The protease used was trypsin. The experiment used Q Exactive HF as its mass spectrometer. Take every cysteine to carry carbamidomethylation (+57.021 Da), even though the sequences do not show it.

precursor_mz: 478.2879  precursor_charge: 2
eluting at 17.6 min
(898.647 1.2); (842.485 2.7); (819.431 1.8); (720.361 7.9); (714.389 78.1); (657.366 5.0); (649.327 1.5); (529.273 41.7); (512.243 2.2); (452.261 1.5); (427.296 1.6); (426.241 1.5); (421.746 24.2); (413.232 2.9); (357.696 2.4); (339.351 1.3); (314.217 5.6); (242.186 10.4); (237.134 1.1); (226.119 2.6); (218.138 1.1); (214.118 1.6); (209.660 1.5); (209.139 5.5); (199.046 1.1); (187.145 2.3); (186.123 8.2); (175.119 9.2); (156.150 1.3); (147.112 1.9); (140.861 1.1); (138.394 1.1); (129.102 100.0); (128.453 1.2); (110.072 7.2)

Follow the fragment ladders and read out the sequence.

The 2+ precursor ion, m/z 478.2879, has neutral mass 954.561 Da.

Reading from the C-terminal end, the y series starts at water plus a proton (19.018):
y1 175.119: +156.101 = R
y ion 529.273: +354.154 = a stretch that the mass alone does not identify
y ion 657.366: +128.093 = K
y ion 714.389: +57.023 = G
y ion 842.485: +128.096 = K
Interval from the last y ion to the full peptide (MH+): 113.08 = L/I

Combined: LKGK[354.154 Da]R. These steps give only the mass of each gap. Leu and Ile weigh the same, so both are written L.

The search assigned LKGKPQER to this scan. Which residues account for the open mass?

PQE weighs 354.154, for the gap of 354.154.
The peptide's calculated mass is 954.561 Da.

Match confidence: 99%
Fragment ions:
175.119,y1
186.123,int. KG
226.119,int. PQ
242.186,b2
314.217,int. KGK
357.696,y6++
413.232,y7-NH3++
421.746,y7++
512.243,y4-NH3
529.273,y4
657.366,y5
714.389,y6
842.485,y7